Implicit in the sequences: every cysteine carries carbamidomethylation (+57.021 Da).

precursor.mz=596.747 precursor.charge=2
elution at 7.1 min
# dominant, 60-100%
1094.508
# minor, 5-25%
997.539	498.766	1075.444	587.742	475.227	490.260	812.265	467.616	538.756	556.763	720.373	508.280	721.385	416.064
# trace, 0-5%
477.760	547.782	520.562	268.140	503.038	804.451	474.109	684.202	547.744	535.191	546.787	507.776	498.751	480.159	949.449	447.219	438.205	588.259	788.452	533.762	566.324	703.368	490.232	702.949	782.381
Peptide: Y[+79.9663]GGDPQNPHK (highly likely)
Mods: phosphorylation on Y1; Elemental formula: C48H70N15O19P; Share of listed intensity explained: 14%; Cleavages seen: 3 of 9; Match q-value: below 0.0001; Organism: Homo sapiens; Observed mass: 1191.479 Da
Peak labels: precursor-H2O^2 = 587.742 | y9^2 = 475.227 | b7 = 812.265 | y6 = 720.373 | precursor-H3PO4^2 = 547.744 | y9 = 949.449 | y8-NH3^2 = 438.205

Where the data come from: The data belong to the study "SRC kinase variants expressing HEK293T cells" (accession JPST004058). The sample was sourced from Homo sapiens. Conditions of this sample: strain: HEK293T; material: cell lysate; extract: TiO2 phosphopeptide enrichment. Digested with trypsin.